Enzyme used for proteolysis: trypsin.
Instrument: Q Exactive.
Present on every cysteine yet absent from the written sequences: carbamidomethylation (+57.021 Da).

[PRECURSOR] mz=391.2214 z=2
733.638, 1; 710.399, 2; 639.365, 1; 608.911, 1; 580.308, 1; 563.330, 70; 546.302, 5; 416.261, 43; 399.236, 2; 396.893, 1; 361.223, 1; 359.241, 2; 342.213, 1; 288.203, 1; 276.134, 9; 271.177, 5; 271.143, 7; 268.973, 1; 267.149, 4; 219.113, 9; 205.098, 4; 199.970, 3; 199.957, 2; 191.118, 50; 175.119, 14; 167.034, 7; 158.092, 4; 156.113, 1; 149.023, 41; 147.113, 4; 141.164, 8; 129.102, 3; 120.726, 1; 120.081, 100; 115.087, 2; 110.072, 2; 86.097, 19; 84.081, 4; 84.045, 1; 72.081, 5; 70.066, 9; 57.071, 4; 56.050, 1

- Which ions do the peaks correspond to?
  {"imm. L/I": 86.10, "imm. F": 120.08, "y1-NH3": 158.09, "y1": 175.12, "a2": 191.12, "int. FG": 205.10, "b2": 219.11, "y2-NH3": 271.18, "int. FGA": 276.13, "y2": 288.20, "y3-NH3": 342.21, "y3": 359.24, "y4-NH3": 399.24, "y4": 416.26, "y5-NH3": 546.30, "y5": 563.33, "y6": 710.40}

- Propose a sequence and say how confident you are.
  AFFGALR [very high, 99%]

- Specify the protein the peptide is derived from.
  ABC transporter permease (FUT82_09540, A0A0B7GT25, Treponema phagedenis), residues 255 to 261 (not unique: other genes encoding it, 1).

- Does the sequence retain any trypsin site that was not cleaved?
  Zero missed sites.

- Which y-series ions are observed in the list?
  y1, y2, y3, y4, y5 and y6.

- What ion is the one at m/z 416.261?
  m/z: 416.261 | Ion: y4 | Description: the last 4 residues (GALR), charge 1+